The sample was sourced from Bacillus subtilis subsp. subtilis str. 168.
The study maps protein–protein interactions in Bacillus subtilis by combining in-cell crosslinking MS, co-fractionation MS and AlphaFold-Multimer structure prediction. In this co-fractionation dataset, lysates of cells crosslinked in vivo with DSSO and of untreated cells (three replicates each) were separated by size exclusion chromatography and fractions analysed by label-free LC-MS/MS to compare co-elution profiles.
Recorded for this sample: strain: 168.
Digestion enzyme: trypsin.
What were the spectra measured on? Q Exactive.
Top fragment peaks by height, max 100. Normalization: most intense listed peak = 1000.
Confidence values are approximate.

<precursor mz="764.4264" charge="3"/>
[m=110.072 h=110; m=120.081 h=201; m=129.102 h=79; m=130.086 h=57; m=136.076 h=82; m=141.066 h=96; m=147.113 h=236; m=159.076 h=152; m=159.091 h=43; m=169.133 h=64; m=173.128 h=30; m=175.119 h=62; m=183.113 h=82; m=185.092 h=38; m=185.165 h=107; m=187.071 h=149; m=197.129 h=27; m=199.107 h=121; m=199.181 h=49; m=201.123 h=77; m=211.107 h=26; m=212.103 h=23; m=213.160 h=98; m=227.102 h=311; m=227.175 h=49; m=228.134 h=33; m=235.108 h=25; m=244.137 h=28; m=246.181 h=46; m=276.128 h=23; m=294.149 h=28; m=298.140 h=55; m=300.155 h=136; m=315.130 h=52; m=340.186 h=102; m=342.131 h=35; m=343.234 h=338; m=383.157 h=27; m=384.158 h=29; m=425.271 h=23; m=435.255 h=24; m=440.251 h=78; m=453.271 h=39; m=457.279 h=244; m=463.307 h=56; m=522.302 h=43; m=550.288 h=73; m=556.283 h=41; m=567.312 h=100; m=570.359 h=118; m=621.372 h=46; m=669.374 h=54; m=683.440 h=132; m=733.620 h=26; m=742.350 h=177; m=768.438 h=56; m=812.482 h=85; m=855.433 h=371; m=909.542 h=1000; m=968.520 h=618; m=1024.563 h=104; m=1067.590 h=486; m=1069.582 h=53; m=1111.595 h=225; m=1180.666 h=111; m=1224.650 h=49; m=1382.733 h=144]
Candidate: ADIFSAHLLVLSDPELLNPVK, 0.99
Mods: none | Monoisotopic mass: 2290.2573 Da | Precursor error: +0.0 ppm | Explained intensity: 86% | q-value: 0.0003 | Protein: Phosphoenolpyruvate-protein phosphotransferase (ptsI, P08838) | Neutral mass: 2290.257 Da
Fragment matches: imm H 110.07, imm F 120.08, y1-H2O 129.10, y1-NH3 130.09, y1 147.11, a2 159.08, internal PV-CO 169.13, internal LS-CO 173.13, internal LS-H2O 183.11, internal LV-CO 185.17, b2 187.07, internal PV 197.13, internal PE-CO 199.11, internal LL-CO 199.18, internal LS 201.12, internal NP 212.10, internal LV 213.16, internal PE 227.10, internal LL 227.18, internal LN 228.13, internal FS 235.11, y2 246.18, b3 300.16, internal PEL 340.19, internal DPE 342.13, y3 343.23, y4-NH3 440.25, internal PELL 453.27, y4 457.28, internal PELLN 567.31, y5 570.36, y6 683.44, b7 742.35, y7 812.48, b8 855.43, y8 909.54, b9 968.52, y9 1024.56, b10 1067.59, y10 1111.60, b11 1180.67, b13 1382.73